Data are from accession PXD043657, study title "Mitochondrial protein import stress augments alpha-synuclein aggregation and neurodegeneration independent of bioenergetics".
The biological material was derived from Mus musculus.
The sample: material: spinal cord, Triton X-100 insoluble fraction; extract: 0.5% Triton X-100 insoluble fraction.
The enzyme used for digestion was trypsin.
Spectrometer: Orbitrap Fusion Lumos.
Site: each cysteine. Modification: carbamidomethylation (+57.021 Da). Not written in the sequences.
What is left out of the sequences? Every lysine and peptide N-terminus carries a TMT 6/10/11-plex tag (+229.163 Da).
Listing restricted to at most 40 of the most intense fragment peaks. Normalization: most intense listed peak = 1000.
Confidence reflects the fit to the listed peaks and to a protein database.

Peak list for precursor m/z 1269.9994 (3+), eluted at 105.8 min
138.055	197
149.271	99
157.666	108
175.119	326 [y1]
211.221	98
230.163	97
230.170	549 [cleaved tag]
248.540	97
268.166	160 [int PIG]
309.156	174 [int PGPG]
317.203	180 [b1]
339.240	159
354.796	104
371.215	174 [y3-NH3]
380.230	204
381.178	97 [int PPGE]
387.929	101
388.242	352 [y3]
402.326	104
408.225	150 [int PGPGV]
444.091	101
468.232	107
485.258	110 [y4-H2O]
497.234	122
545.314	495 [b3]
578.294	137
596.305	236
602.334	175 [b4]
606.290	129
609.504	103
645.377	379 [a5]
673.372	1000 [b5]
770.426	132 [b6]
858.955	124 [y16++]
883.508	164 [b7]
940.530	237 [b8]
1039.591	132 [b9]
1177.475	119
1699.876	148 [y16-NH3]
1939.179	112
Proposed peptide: SLDGAPIGVVDQSPPGEGSVPGPGVISYTTIQDGRR
Estimated probability: 0.90
Modified residues: only the fixed ones
Chemical formula: C162[13C]4H268N45[15N]O56
Calculated monoisotopic mass: 3806.9642 Da
Error: +3.2 ppm
Intensity explained: 67%
Bond coverage: 11 of 35
Protein: Band 4.1-like protein 2 (Epb41l2, O70318)
Species: Mus musculus
Precursor neutral mass: 3806.976 Da